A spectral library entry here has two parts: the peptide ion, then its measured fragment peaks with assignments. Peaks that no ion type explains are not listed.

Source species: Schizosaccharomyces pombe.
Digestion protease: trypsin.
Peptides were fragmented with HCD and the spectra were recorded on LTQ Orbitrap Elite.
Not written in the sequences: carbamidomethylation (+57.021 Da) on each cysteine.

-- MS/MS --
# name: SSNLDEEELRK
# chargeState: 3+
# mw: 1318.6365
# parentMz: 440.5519
# m/e	height [%]	label
147.076	59	a2
147.112	5	y1
157.060	5	b2-H2O
175.071	41	b2
200.139	28	y3-NH3 2+
202.082	8	int(SN)
228.134	12	int(NL)
289.112	4	b3
393.212	6	y6-H2O 2+
402.216	10	y6 2+
416.296	8	y3
434.548	21	parent-H2O 3+
459.728	35	y7 2+
507.760	4	y8-NH3 2+
516.271	49	y8 2+
545.342	10	y4
564.780	22	y9-NH3 2+
573.292	100	y9 2+
607.808	9	y10-H2O 2+
608.298	24	y10-NH3 2+
616.807	53	y10 2+
674.382	13	y5
803.423	17	y6
918.451	40	y7
Estimated probability: 99%

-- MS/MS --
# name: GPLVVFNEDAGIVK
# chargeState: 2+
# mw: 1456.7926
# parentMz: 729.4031
# m/e	height [%]	label
127.086	11	a2
147.112	5	y1
155.081	27	b2
183.149	3	int(PL-CO)
199.145	2	int(VV)
211.144	3	int(PL)
240.170	11	a3
246.181	7	y2
268.165	55	b3
310.211	3	int(PLV)
339.238	49	a4
367.233	50	b4
416.285	4	y4
438.307	21	a5
466.302	24	b5
487.323	7	y5
585.374	4	a6
602.349	5	y6
613.370	7	b6
700.891	2	y13 2+
720.889	3	parent-NH3 2+
731.394	8	y7
845.434	26	y8
992.503	91	y9
1091.571	100	y10
1099.534	2	b11
1190.639	31	y11
1303.721	8	y12
Estimated probability: 99%